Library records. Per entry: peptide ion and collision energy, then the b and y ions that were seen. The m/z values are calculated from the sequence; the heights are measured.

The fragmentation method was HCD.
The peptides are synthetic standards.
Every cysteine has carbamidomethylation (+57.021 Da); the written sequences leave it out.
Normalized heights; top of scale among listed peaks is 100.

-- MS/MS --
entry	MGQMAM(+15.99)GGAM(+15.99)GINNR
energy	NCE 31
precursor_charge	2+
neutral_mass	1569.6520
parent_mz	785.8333
mass/charge|RelativeIntensity|label
175.119|15|y1
189.069|7|b2
289.162|12|y2
317.128|100|b3
403.205|34|y3
448.168|9|b4
453.217|3|y9^2
516.289|5|y4
519.205|10|b5
526.734|3|y10^2
562.253|2|y11^2
573.310|30|y5
627.773|5|y12^2
666.241|4|b6
691.802|1|y13^2
720.346|16|y6
723.262|1|b7
780.284|1|b8
791.383|10|y7
848.404|14|y8
851.321|4|b9
905.426|63|y9
1052.461|30|y10
1055.378|1|b11
1123.498|27|y11
1254.539|16|y12
1282.505|1|b13
1382.597|1|y13

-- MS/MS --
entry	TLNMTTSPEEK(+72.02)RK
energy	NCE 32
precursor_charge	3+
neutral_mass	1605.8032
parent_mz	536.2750
mass/charge|RelativeIntensity|label
147.113|100|y1
215.139|35|b2
303.214|4|y2
329.182|10|b3
381.211|1|y5^2
429.738|6|y6^2
473.254|13|y7^2
503.330|1|y3
523.777|13|y8^2
574.301|36|y9^2
632.373|9|y4
639.822|18|y10^2
696.843|43|y11^2
753.385|10|y12^2
761.415|3|y5
858.468|19|y6
945.500|5|y7
1046.548|9|y8
1147.595|5|y9

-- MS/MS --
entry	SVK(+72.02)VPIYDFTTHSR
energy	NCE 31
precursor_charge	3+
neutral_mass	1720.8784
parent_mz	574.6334
mass/charge|RelativeIntensity|label
175.119|49|y1
187.108|30|b2
262.151|8|y2
301.156|5|y5^2
374.690|4|y6^2
387.224|100|b3
399.210|23|y3
432.204|4|y7^2
486.292|13|b4
500.258|14|y4
513.736|20|y8^2
570.278|10|y9^2
583.345|7|b5
601.305|19|y5
618.804|89|y10^2
668.338|13|y11^2
696.429|2|b6
730.875|7|b12^2
748.374|30|y6
768.396|7|y12^2
774.391|1|b13^2
863.401|32|y7
974.519|1|b8
1026.464|87|y8
1139.548|15|y9
1236.601|39|y10

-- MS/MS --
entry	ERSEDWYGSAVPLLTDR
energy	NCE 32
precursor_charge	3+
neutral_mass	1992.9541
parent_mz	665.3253
mass/charge|RelativeIntensity|label
175.119|24|y1
309.184|1|y5^2
357.711|22|y6^2
391.194|6|y3
402.170|2|b6^2
407.245|6|y7^2
483.701|3|b7^2
502.226|2|b4
504.278|15|y4
512.212|2|b8^2
555.728|4|b9^2
591.247|1|b10^2
617.253|11|b5
617.362|6|y5
689.307|1|b12^2
714.414|100|y6
745.849|1|b13^2
802.391|2|b14^2
803.332|18|b6
813.483|8|y7
884.520|2|y8
966.395|6|b7
971.552|2|y9
1023.417|5|b8
1028.573|9|y10
1110.449|3|b9
1181.486|14|b10
1280.554|8|b11

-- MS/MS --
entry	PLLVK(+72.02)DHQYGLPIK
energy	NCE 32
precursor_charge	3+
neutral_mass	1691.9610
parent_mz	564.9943
mass/charge|RelativeIntensity|label
147.113|100|y1
211.144|62|b2
260.197|16|y2
324.228|12|b3
357.250|44|y3
423.297|5|b4
470.334|4|y4
502.282|7|b8^2
535.785|9|y9^2
583.814|2|b9^2
612.325|18|b10^2
635.843|39|y10^2
668.867|13|b11^2
685.377|17|y11^2
690.419|10|y6
717.393|11|b12^2
738.440|3|b6
741.919|60|y12^2
798.461|27|y13^2
875.499|2|b7
1070.563|22|y9
1223.642|1|b10
1270.679|10|y10
1336.726|4|b11
1369.747|1|y11

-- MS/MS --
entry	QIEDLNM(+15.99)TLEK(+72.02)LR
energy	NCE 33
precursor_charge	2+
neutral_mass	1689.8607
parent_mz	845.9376
mass/charge|RelativeIntensity|label
175.119|36|y1
242.150|21|b2
371.193|100|b3
486.219|31|b4
599.304|9|b5
713.346|25|b6
1403.672|6|b11

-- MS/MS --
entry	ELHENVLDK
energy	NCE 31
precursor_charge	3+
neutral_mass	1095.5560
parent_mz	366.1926
mass/charge|RelativeIntensity|label
131.574|1|y2^2
147.113|92|y1
188.116|7|y3^2
237.650|6|y4^2
243.134|7|b2
262.140|100|y2
359.193|1|y6^2
375.224|99|y3
380.193|5|b3
427.722|10|y7^2
474.292|9|y4
509.235|4|b4
588.335|1|y5
623.278|8|b5
717.378|1|y6
722.347|5|b6
835.431|1|b7

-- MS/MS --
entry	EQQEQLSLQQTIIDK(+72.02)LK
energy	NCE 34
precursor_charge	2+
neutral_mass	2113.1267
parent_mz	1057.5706
mass/charge|RelativeIntensity|label
147.113|16|y1
258.108|86|b2
260.197|17|y2
386.167|55|b3
460.313|45|y3
515.210|8|b4
575.340|72|y4
643.268|7|b5
688.424|54|y5
801.508|22|y6
902.556|27|y7
1030.614|31|y8
1158.673|40|y9
1271.757|30|y10
1358.789|100|y11
1471.873|44|y12
1599.932|6|y13
1728.974|10|y14